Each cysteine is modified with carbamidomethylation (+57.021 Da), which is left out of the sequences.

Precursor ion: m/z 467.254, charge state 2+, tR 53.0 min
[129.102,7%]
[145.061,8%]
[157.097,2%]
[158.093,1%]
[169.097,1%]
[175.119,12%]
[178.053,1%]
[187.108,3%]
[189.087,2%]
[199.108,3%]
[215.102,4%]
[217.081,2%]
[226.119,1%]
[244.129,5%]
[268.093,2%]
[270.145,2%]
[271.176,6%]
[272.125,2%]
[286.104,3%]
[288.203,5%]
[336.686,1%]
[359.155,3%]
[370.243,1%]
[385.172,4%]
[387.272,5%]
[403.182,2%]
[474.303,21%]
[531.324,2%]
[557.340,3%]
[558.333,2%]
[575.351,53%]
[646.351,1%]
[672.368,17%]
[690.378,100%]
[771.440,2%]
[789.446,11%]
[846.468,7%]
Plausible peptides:
  SGVDTSVLR [very strong, 99%]
Modifications: none; Calculated monoisotopic mass: 932.4927 Da; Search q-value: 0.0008; Protein: Sestrin-2 (SESN2, P58004); Measured neutral mass: 932.493 Da; Order taken from the database: none
Peaks accounted for: int. GV-28 = 129.102, b2 = 145.061, int. GV = 157.097, y1-17 = 158.093, int. SV-18 = 169.097, y1 = 175.119, int. SV = 187.108, int. TS = 189.087, int. VD = 215.102, int. DT = 217.081, b3-18 = 226.119, b3 = 244.129, y2-17 = 271.176, int. GVD = 272.125, y2 = 288.203, y6-18^2 = 336.686, b4 = 359.155, y3-17 = 370.243, y3 = 387.272, int. VDTS = 403.182, y4 = 474.303, y5-18 = 557.340, y5 = 575.351, y6-18 = 672.368, y6 = 690.378, y7-18 = 771.440, y7 = 789.446, y8 = 846.468

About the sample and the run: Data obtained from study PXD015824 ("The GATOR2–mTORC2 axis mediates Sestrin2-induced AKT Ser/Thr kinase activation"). Sample species: Homo sapiens. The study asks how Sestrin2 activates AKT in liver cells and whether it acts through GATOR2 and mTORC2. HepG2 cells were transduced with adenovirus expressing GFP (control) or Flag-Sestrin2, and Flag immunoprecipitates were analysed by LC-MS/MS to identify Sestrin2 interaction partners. Experimental condition: strain: HepG2; material: cell lysate; extract: anti-Flag pull-down; time: 24 h after adenovirus. enzyme=trypsin. Instrument: Orbitrap Fusion, HCD.